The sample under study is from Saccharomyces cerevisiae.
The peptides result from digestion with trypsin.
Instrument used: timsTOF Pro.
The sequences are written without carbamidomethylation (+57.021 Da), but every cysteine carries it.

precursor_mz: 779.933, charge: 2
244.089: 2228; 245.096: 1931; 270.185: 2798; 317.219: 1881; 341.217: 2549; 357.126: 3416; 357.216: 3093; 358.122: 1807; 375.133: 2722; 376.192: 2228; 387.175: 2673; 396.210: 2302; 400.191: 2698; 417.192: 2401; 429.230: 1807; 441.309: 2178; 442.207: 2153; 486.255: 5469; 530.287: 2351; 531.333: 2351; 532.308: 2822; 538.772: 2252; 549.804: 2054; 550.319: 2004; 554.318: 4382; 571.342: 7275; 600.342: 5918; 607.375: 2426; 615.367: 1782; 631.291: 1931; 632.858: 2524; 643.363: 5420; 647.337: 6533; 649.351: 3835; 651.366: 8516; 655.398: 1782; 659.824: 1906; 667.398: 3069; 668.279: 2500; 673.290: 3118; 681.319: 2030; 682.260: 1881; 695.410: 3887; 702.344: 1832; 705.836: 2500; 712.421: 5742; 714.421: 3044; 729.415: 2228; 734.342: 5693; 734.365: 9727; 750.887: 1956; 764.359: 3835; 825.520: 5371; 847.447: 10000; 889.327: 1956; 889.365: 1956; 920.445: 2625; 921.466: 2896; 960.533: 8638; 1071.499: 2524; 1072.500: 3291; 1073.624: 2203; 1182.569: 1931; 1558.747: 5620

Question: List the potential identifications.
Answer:
1. GIVSEILISDSQGLK [0.99]

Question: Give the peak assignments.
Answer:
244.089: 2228 [unknown]; 245.096: 1931 [unknown]; 270.185: 2798 [b3]; 317.219: 1881 [y3]; 341.217: 2549 [unknown]; 357.126: 3416 [unknown]; 357.216: 3093 [b4]; 358.122: 1807 [unknown]; 375.133: 2722 [unknown]; 376.192: 2228 [unknown]; 387.175: 2673 [unknown]; 396.210: 2302 [unknown]; 400.191: 2698 [unknown]; 417.192: 2401 [unknown]; 429.230: 1807 [unknown]; 441.309: 2178 [unknown]; 442.207: 2153 [unknown]; 486.255: 5469 [b5]; 530.287: 2351 [unknown]; 531.333: 2351 [unknown]; 532.308: 2822 [y5]; 538.772: 2252 [unknown]; 549.804: 2054 [unknown]; 550.319: 2004 [unknown]; 554.318: 4382 [unknown]; 571.342: 7275 [unknown]; 600.342: 5918 [unknown]; 607.375: 2426 [unknown]; 615.367: 1782 [unknown]; 631.291: 1931 [unknown]; 632.858: 2524 [unknown]; 643.363: 5420 [unknown]; 647.337: 6533 [y6]; 649.351: 3835 [unknown]; 651.366: 8516 [unknown]; 655.398: 1782 [unknown]; 659.824: 1906 [unknown]; 667.398: 3069 [unknown]; 668.279: 2500 [unknown]; 673.290: 3118 [unknown]; 681.319: 2030 [unknown]; 682.260: 1881 [unknown]; 695.410: 3887 [unknown]; 702.344: 1832 [unknown]; 705.836: 2500 [unknown]; 712.421: 5742 [b7]; 714.421: 3044 [unknown]; 729.415: 2228 [unknown]; 734.342: 5693 [unknown]; 734.365: 9727 [y7]; 750.887: 1956 [unknown]; 764.359: 3835 [unknown]; 825.520: 5371 [b8]; 847.447: 10000 [y8]; 889.327: 1956 [unknown]; 889.365: 1956 [unknown]; 920.445: 2625 [unknown]; 921.466: 2896 [unknown]; 960.533: 8638 [y9]; 1071.499: 2524 [unknown]; 1072.500: 3291 [unknown]; 1073.624: 2203 [y10]; 1182.569: 1931 [unknown]; 1558.747: 5620 [unknown]

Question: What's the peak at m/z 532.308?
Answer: The peak at m/z 532.308 comes from y5, that is, the last 5 residues (SQGLK), charge 1+.

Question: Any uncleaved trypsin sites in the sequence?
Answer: No missed sites.